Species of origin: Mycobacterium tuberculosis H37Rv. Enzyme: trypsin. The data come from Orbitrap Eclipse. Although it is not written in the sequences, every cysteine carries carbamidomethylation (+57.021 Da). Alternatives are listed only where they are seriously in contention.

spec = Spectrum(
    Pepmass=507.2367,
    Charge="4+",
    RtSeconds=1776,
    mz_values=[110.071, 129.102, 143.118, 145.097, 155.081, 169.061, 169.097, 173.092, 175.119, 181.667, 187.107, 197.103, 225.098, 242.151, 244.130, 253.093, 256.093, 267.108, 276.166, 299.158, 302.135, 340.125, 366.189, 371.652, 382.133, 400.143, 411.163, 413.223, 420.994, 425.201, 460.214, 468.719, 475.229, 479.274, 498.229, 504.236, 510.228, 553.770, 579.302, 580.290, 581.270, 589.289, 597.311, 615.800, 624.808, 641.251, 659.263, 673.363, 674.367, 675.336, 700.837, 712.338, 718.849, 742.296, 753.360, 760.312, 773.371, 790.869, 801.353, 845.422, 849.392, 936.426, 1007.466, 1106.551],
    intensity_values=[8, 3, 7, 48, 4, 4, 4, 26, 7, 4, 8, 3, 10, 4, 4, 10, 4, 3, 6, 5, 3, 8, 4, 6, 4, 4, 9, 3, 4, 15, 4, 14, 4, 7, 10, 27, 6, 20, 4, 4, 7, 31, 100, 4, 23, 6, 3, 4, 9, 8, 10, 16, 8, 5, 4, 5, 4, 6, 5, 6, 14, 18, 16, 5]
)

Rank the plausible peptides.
{"TAEGSGSSTAAVASHDPSHTR": 0.99}

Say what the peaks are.
110.07 is immonium H | 145.10 is a2+ | 155.08 is b2-H2O+ | 173.09 is b2+ | 175.12 is y1+ | 197.10 is internal SH-CO | 225.10 is internal SH | 242.15 is internal AAV | 244.13 is internal TAA | 253.09 is internal HD | 276.17 is y2+ | 299.16 is y5++ | 302.14 is b3+ | 340.13 is internal SHD | 411.16 is internal ASHD | 413.22 is y3+ | 425.20 is y7++ | 468.72 is y8++ | 504.24 is y9++ | 553.77 is y10++ | 579.30 is y5-H2O+ | 580.29 is y5-NH3+ | 589.29 is y11++ | 597.31 is y5+ | 615.80 is y12-H2O++ | 624.81 is y12++ | 659.26 is b8-H2O+ | 675.34 is y13++ | 712.34 is y6+ | 718.85 is y14++ | 753.36 is y15-H2O++ | 760.31 is b9-H2O+ | 790.87 is y16++ | 849.39 is y7+ | 936.43 is y8+ | 1007.47 is y9+

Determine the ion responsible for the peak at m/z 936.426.
The signal at m/z 936.426 corresponds to y8+, namely the last 8 residues (SHDPSHTR), charge 1+.

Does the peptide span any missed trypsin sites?
It has none.

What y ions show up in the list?
y1, y2, y3, y5, y6, y7, y8, y9, y10, y11, y12, y13, y14 and y16.